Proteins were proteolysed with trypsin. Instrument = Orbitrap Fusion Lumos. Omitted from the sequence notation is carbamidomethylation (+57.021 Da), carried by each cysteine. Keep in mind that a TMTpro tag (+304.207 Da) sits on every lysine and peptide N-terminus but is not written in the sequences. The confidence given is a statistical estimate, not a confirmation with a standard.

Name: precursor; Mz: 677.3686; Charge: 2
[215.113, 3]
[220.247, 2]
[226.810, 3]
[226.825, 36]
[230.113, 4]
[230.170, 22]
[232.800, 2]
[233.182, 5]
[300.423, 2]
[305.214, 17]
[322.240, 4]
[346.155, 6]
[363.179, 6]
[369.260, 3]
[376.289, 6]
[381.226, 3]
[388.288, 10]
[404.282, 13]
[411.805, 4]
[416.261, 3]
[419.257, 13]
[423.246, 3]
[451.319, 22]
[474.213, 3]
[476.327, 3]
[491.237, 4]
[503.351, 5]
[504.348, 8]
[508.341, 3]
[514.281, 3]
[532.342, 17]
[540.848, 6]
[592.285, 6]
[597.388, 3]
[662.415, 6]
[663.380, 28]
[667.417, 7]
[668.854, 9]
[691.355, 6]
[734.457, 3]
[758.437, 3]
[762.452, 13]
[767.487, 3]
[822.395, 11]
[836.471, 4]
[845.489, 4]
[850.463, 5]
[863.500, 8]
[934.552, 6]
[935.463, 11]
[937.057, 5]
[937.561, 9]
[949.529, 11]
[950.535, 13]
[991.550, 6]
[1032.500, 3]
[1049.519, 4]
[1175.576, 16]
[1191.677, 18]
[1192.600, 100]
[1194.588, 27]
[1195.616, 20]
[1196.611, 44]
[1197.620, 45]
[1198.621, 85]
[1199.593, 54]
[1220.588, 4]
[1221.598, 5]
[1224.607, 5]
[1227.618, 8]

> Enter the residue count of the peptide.
A total of 9 residues.

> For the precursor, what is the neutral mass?
Neutral mass = 2 × (m/z − 1.00728) = 1352.723 Da.

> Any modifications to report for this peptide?
None to report.

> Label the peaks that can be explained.
- b3, 663.38
- cleaved tag, 305.21
- b2, 532.34
- b1, 419.26
- b4, 762.45
- y7, 822.40
- p-NH3²⁺, 668.85
- a2, 504.35
- b5, 863.50
- b6, 991.55
- y5, 592.29
- y3-NH3, 346.16
- y3, 363.18
- y6, 691.36
- b5-H2O, 845.49
- y4, 491.24
- a4, 734.46
- y2-NH3, 215.11
- y4-NH3, 474.21

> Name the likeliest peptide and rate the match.
NLMVTQMGR
P(correct): 0.99

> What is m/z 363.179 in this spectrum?
The ion y3 accounts for m/z 363.179: the last 3 residues (MGR), charge 1+.

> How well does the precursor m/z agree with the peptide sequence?
From the calculated m/z, 677.3687, an error of -0.2 ppm follows.

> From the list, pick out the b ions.
b1, b2, b3, b4, b5 and b6.